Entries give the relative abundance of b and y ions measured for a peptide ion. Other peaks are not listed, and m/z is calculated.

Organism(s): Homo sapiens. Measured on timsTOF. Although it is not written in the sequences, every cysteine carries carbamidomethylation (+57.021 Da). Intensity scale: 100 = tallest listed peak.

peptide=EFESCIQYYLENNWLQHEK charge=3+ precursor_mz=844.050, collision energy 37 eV
276.155 ... 45 y2+, 277.118 ... 52 b2+, 406.161 ... 21 b3+, 413.214 ... 57 y3+, 477.743 ... 33 y7++, 493.193 ... 29 b4+, 541.273 ... 23 y4+, 599.286 ... 65 y9++,
653.224 ... 33 b5+, 654.357 ... 34 y5+, 655.828 ... 67 y10++, 737.360 ... 45 y11++, 766.308 ... 22 b6+, 818.891 ... 100 y12++, 840.436 ... 17 y6+, 882.921 ... 42 y13++,
894.366 ... 24 b7+, 939.463 ... 29 y14++, 954.479 ... 32 y7+, 1019.478 ... 30 y15++, 1062.994 ... 42 y16++, 1068.522 ... 49 y8+, 1127.515 ... 24 y17++, 1127.997 ... 50 b17++,
1192.518 ... 67 b18++, 1197.565 ... 19 y9+, 1201.050 ... 13 y18++, 1310.649 ... 38 y10+, 1473.712 ... 11 y11+

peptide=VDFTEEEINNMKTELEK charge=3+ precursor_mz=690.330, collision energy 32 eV
276.155 ... 35 y2+, 362.171 ... 73 b3+, 374.216 ... 54 y6++, 389.239 ... 43 y3+, 463.219 ... 31 b4+, 592.261 ... 36 b5+, 610.321 ... 31 y10++, 619.330 ... 64 y5+,
674.842 ... 43 y11++, 739.364 ... 100 y12++, 747.425 ... 43 y6+, 776.353 ... 23 b13++, 803.885 ... 23 y13++, 850.346 ... 30 b7+, 854.409 ... 82 y14++, 878.465 ... 52 y7+,
927.943 ... 67 y15++, 963.431 ... 55 b8+, 985.457 ... 46 y16++, 992.508 ... 23 y8+, 1106.551 ... 50 y9+, 1219.635 ... 23 y10+, 1348.678 ... 16 y11+

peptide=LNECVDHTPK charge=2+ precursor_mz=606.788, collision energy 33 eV
228.134 ... 26 b2+, 244.166 ... 47 y2+, 345.213 ... 48 y3+, 357.177 ... 62 b3+, 482.272 ... 67 y4+, 517.208 ... 44 b4+, 597.299 ... 100 y5+, 616.276 ... 9 b5+,
696.367 ... 48 y6+, 731.303 ... 15 b6+, 856.398 ... 94 y7+, 868.362 ... 33 b7+, 969.409 ... 44 b8+, 985.441 ... 63 y8+, 1066.462 ... 27 b9+, 1099.484 ... 47 y9+

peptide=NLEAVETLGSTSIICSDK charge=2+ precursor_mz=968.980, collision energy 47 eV
357.177 ... 61 b3+, 428.214 ... 100 b4+, 527.282 ... 59 b5+, 1410.678 ... 32 y13+, 1580.784 ... 30 y15+

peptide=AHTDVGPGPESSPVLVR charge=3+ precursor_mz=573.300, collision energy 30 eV
274.187 ... 51 y2+, 291.138 ... 9 b6++, 292.200 ... 51 y5++, 368.175 ... 48 b8++, 387.271 ... 33 y3+, 416.701 ... 25 b9++, 425.178 ... 21 b4+, 481.222 ... 46 b10++,
486.340 ... 63 y4+, 492.280 ... 68 y9++, 524.246 ... 36 b5+, 524.738 ... 56 b11++, 569.317 ... 43 y11++, 581.268 ... 100 b6+, 583.393 ... 32 y5+, 597.828 ... 58 y12++,
670.425 ... 17 y6+, 678.321 ... 18 b7+, 704.875 ... 48 y14++, 735.342 ... 96 b8+, 757.457 ... 97 y7+, 886.499 ... 21 y8+, 961.437 ... 44 b10+, 983.552 ... 46 y9+,
1040.573 ... 19 y10+, 1048.469 ... 20 b11+

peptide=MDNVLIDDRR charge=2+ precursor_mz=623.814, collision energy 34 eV
331.220 ... 100 y2+, 361.118 ... 33 b3+, 446.247 ... 40 y3+, 460.186 ... 19 b4+, 573.270 ... 49 b5+, 674.358 ... 49 y5+, 787.442 ... 51 y6+, 801.381 ... 65 b7+,
1000.553 ... 51 y8+, 1072.509 ... 78 b9+

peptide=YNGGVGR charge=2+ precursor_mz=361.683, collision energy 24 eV
232.140 ... 12 y2+, 278.114 ... 20 b2+, 331.209 ... 17 y3+, 335.135 ... 9 b3+, 388.230 ... 34 y4+, 445.252 ... 54 y5+, 559.295 ... 100 y6+

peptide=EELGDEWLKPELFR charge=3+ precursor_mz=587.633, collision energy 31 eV
322.187 ... 35 y2+, 331.187 ... 31 y5++, 395.235 ... 19 y6++, 429.198 ... 29 b4+, 435.271 ... 13 y3+, 451.777 ... 47 y7++, 544.225 ... 25 b5+, 544.816 ... 28 y8++,
564.314 ... 18 y4+, 609.338 ... 43 y9++, 661.367 ... 100 y5+, 666.851 ... 42 y10++, 695.362 ... 74 y11++, 751.904 ... 14 y12++, 789.462 ... 37 y6+, 816.425 ... 26 y13++,
902.546 ... 23 y7+, 1088.625 ... 13 y8+

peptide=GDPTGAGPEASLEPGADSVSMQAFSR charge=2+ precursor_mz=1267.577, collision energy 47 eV
499.215 ... 25 b6+, 826.388 ... 100 y7+, 853.369 ... 71 b10+, 1053.485 ... 78 b12+, 1182.527 ... 32 b13+, 1336.602 ... 27 b15+, 1352.626 ... 53 y13+

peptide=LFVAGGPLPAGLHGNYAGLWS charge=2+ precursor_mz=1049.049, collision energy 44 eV
261.160 ... 67 b2+, 360.228 ... 63 b3+, 405.213 ... 87 y3+, 431.265 ... 30 b4+, 488.287 ... 22 b5+, 533.272 ... 39 y5+, 545.308 ... 100 b6+, 696.335 ... 37 y6+,
755.445 ... 38 b8+, 923.535 ... 56 b10+, 1174.564 ... 46 y11+, 1230.699 ... 48 b13+, 1245.601 ... 43 y12+, 1342.654 ... 51 y13+, 1564.827 ... 28 b16+, 1666.834 ... 25 y17+

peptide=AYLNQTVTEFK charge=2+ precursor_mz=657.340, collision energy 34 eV
235.108 ... 23 b2+, 294.181 ... 50 y2+, 348.192 ... 23 b3+, 423.224 ... 45 y3+, 462.235 ... 60 b4+, 524.271 ... 100 y4+, 590.293 ... 26 b5+, 623.340 ... 38 y5+,
724.388 ... 66 y6+, 852.446 ... 38 y7+, 966.489 ... 54 y8+, 1020.500 ... 20 b9+, 1079.573 ... 58 y9+

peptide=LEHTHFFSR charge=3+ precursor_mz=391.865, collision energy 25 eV
347.177 ... 42 y5++, 397.701 ... 41 y6++, 409.219 ... 48 y3+, 466.230 ... 43 y7++, 556.288 ... 100 y4+, 693.347 ... 53 y5+, 794.394 ... 37 y6+